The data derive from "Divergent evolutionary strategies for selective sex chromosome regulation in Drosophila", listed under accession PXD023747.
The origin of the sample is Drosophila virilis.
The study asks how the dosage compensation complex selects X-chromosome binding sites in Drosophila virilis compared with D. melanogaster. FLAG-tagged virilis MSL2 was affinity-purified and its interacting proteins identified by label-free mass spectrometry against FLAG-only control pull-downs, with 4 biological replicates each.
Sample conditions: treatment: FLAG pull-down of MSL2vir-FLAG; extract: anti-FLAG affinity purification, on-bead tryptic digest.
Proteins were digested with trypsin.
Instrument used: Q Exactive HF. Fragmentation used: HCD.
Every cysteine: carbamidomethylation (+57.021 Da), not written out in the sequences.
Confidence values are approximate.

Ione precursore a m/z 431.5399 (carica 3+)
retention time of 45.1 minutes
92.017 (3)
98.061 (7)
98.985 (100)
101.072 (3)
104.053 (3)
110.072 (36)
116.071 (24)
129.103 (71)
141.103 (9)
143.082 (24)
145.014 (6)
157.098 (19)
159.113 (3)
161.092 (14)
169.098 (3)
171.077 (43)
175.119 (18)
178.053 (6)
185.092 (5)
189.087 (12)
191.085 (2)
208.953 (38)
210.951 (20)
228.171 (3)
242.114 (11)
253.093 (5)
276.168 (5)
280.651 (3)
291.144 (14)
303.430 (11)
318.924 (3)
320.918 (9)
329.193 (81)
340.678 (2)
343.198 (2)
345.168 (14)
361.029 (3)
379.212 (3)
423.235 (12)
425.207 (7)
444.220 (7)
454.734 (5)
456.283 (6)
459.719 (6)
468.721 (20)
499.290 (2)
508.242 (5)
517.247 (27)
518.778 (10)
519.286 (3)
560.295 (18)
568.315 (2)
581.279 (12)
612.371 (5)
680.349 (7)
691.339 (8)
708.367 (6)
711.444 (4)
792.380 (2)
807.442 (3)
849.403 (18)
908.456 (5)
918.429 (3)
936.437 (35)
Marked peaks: b2-H2O (171.077); immonium H (110.072); y8 (936.437); y9 2+ (517.247); y8 2+ (468.721); y7 (849.403); y1 (175.119); y4 (560.295); a2 (161.092); y9 3+ (345.168); y3 (423.235); b2 (189.087); b3-H2O (242.114); y5 (691.339); y7 2+ (425.207); y8-H2O 2+ (459.719); y9-H2O 2+ (508.242); y2 (276.168); immonium M (104.053); y8-H2O (918.429); y4 2+ (280.651); y6 (792.380)
Proposed sequence: STAPSGTMHFTR - secure
PTMs: none; Elemental formula: C54H85N17O18S; Theoretical neutral mass: 1291.5979 Da; Intensity explained: 36%; Backbone bonds with an ion: 10 of 11; Residues whose order the peaks leave open: S1-T2
Probable co-eluting peptide: GVVKDIVHDPGR, charge 3, m/z 431.24; its peaks: b2 (157.098); y3 (329.193); y4 (444.220); b5 (499.290); y5 (581.279); b6 (612.371); y6 (680.349); b7 (711.444); y8 (908.456)